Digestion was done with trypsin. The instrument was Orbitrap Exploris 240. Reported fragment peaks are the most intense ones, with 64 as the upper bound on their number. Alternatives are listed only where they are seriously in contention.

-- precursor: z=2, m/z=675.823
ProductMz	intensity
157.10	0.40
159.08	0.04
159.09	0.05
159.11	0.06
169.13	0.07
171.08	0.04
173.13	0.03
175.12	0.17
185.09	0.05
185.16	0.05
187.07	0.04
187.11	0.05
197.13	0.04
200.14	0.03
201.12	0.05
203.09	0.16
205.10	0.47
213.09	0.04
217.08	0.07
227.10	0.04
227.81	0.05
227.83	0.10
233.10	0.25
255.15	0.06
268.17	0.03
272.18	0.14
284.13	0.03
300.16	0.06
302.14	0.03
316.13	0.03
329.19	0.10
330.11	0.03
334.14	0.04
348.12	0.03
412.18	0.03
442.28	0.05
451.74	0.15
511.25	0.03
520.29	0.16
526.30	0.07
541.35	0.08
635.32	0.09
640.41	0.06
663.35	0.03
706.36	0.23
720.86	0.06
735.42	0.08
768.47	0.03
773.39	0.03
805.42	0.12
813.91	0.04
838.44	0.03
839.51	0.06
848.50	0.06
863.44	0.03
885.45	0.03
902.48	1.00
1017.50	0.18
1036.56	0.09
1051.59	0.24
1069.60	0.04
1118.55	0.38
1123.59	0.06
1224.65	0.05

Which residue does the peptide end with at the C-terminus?
R = arginine.

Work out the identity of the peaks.
- 175.12: y1 +R
- 520.29: y4 +MLT
- 635.32: y5 +D
- 706.36: y6 +A
- 805.42: y7 +V
- 902.48: y8 +P
- 451.74: y8++
- 1017.50: y9 +D
- 1118.55: y10 +T
- 233.10: b2 +TM
- 334.14: b3 +T
- 885.45: y8-NH3
- 316.13: b3-H2O
- 205.10: a2
- 159.08: int. AD-CO
- 169.13: int. PV-CO
- 185.09: int. DP-CO
- 187.07: int. AD
- 197.13: int. PV
- 213.09: int. DP
- 217.08: int. TD
- 268.17: int. PVA
- 330.11: int. MTD-H2O
- 348.12: int. MTD

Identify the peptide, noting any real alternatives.
TMTDPVADMLTR
P(correct): 0.99

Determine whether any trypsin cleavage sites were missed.
None.

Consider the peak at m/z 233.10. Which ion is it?
m/z 233.10 is due to b2, that is, the first 2 residues (TM), charge 1+.

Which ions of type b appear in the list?
b2 and b3.